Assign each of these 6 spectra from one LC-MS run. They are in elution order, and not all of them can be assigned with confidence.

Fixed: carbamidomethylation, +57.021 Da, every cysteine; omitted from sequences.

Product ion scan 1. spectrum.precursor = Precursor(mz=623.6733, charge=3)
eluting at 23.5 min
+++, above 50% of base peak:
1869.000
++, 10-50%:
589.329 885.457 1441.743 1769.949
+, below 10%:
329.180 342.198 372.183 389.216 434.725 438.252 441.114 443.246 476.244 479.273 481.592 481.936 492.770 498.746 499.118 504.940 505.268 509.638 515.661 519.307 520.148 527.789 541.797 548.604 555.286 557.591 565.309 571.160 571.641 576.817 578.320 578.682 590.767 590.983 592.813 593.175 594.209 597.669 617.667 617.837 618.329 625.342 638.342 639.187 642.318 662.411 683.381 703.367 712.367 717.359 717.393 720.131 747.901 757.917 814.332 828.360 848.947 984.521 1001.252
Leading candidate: VGLSAHAGKYPAQLSGGQK (high)
Error: +4.1 ppm
Fragment assignments: 329.180 is internal-QLS, 372.183 is y4-NH3, 389.216 is y4, 434.725 is y9-NH3++, 443.246 is y9++, 476.244 is y5, 492.770 is b10++, 565.309 is b6, 571.641 is y17+++, 576.817 is b12++, 589.329 is y6, 617.667 is precursor-H2O+++, 618.329 is b7-H2O, 712.367 is y14-H2O++, 717.393 is y7, 747.901 is y15-H2O++, 885.457 is y18++, 984.521 is b10, 1441.743 is y14, 1769.949 is y18, 1869.000 is precursor

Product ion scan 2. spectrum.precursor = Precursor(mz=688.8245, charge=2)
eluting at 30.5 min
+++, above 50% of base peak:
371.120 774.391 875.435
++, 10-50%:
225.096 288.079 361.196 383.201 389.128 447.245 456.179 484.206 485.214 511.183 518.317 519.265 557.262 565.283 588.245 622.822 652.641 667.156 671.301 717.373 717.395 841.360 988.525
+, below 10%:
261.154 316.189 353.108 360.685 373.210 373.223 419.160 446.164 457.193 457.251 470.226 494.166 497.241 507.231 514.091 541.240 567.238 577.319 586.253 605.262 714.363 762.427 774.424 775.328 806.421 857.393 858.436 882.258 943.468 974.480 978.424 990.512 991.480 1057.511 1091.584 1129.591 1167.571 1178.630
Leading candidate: DDGTITGPTGTWR (very high)
Error: -1.7 ppm
Fragment assignments: 288.079 is b3, 361.196 is y2, 371.120 is b4-H2O, 389.128 is b4, 484.206 is b5-H2O, 519.265 is y4, 565.283 is y11-NH3++, 717.373 is y6, 774.391 is y7, 875.435 is y8, 988.525 is y9

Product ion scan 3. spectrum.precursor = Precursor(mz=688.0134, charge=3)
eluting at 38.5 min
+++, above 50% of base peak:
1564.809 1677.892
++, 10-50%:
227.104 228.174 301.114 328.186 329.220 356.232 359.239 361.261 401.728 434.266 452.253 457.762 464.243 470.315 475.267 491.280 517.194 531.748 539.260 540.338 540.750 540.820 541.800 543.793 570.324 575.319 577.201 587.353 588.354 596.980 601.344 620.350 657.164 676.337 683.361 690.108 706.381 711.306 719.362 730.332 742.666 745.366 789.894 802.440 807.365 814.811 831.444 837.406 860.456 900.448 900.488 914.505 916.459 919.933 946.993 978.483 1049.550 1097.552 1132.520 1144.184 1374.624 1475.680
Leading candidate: KLFADLPEACDNTLDIAR (high)
Error: -0.8 ppm
Fragment assignments: 359.239 is y3, 361.261 is a3, 401.728 is y7++, 539.260 is y9++, 570.324 is y5-NH3, 575.319 is b5, 587.353 is y5, 802.440 is y7, 837.406 is y15++, 900.448 is y8-NH3, 914.505 is b8, 1374.624 is b12, 1475.680 is b13

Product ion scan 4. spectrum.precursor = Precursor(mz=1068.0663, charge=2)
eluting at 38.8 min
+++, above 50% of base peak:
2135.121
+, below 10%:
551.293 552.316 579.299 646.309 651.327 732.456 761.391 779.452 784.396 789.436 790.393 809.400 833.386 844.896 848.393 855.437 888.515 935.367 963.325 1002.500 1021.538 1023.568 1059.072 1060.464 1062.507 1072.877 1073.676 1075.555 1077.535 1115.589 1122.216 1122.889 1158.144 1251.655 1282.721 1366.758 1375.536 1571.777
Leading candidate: LAEAGHASALVLFAPASPADAR (low)
Fragment assignments: 551.293 is a6, 579.299 is b6, 784.396 is y8, 790.393 is b9-H2O, 855.437 is y9, 1002.500 is y10, 1059.072 is precursor-H2O++, 1115.589 is y11, 2135.121 is precursor

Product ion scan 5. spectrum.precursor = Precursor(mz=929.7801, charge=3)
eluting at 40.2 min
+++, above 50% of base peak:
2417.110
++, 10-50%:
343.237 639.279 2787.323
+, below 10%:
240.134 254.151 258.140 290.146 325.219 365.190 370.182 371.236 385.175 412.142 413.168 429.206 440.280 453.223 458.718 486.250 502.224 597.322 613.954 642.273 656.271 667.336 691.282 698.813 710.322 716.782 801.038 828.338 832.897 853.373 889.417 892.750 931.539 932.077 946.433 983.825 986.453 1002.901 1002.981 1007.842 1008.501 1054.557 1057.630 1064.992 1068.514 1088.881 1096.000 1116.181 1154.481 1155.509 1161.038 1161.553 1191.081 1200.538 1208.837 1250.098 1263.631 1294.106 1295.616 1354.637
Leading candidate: LSGIPEGELDSQGGNALYAYIHPDDR (high)
Error: +1.3 ppm
Fragment assignments: 240.134 is b3-H2O, 258.140 is b3, 290.146 is y2, 371.236 is b4, 413.168 is internal-PEGE, 502.224 is y4, 597.322 is b6, 639.279 is y5, 667.336 is y11++, 946.433 is y17++, 986.453 is y8, 1002.981 is y18++, 1096.000 is y20++, 1200.538 is y22-NH3++, 1294.106 is y24++, 2417.110 is y22, 2787.323 is precursor

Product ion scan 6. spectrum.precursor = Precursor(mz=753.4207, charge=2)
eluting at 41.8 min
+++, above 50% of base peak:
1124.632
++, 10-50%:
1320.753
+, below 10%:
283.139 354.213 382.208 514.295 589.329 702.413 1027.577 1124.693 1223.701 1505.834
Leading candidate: GQPVPPEVIEALTR (high)
Error: +1.3 ppm
Fragment assignments: 283.139 is b3, 354.213 is a4, 382.208 is b4, 514.295 is y9++, 589.329 is y5, 702.413 is y6, 1027.577 is y9, 1124.632 is y10, 1223.701 is y11, 1320.753 is y12, 1505.834 is precursor

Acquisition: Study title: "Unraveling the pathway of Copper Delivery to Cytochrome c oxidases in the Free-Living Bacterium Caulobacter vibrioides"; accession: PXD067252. The sample was prepared from Caulobacter vibrioides NA1000. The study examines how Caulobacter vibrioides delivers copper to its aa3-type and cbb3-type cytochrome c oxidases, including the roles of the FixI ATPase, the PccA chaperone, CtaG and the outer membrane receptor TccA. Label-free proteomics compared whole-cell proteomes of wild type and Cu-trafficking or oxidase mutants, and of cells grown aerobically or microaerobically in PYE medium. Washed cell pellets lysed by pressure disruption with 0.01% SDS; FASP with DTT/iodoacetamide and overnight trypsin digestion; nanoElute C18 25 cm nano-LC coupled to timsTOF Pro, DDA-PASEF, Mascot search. Sample conditions: strain: NA1000; material: whole cells. The protease here was trypsin. The instrument used was timsTOF Pro.